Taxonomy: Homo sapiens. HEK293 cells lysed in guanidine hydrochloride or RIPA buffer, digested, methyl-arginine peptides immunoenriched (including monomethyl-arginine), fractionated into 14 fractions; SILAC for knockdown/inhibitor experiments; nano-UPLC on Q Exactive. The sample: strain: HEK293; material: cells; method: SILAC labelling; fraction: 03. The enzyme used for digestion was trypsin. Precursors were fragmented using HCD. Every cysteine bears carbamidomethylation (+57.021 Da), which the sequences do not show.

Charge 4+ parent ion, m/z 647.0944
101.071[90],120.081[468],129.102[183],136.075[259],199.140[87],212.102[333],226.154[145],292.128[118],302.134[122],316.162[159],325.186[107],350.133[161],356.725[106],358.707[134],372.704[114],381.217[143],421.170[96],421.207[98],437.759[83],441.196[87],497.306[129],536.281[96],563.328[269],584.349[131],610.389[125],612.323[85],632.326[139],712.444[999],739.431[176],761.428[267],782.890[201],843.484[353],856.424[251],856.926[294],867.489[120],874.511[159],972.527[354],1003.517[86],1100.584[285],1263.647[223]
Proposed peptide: PKPNPNLLFSDVYQEMPAQLRK (confidence 90%)
Modifications: none
Calculated monoisotopic mass: 2584.3472 Da
Error: +0.5 ppm
Share of listed intensity explained: 82%
Backbone bonds with an ion: 10 of 21
Measured neutral mass: 2584.348 Da
Marked peaks:
101.071[90] "Imm-Q",120.081[468] "Imm-F",129.102[183] "y1-H2O",136.075[259] "Imm-Y",199.140[87] "none",212.102[333] "PN internal",226.154[145] "b2",292.128[118] "YQ internal",302.134[122] "SDV internal",316.162[159] "b6-NH3++",325.186[107] "PNL internal",350.133[161] "FSD internal",356.725[106] "y6++",358.707[134] "none",372.704[114] "b7-NH3++",381.217[143] "b7++",421.170[96] "YQE internal",421.207[98] "none",437.759[83] "b8++",441.196[87] "none",497.306[129] "none",536.281[96] "PNPNL internal",563.328[269] "none",584.349[131] "none",610.389[125] "none",612.323[85] "b11++",632.326[139] "y10++",712.444[999] "y6",739.431[176] "none",761.428[267] "b7",782.890[201] "y13++",843.484[353] "y7",856.424[251] "y14++",856.926[294] "y14++ M+1",867.489[120] "none",874.511[159] "b8",972.527[354] "y8",1003.517[86] "none",1100.584[285] "y9",1263.647[223] "y10"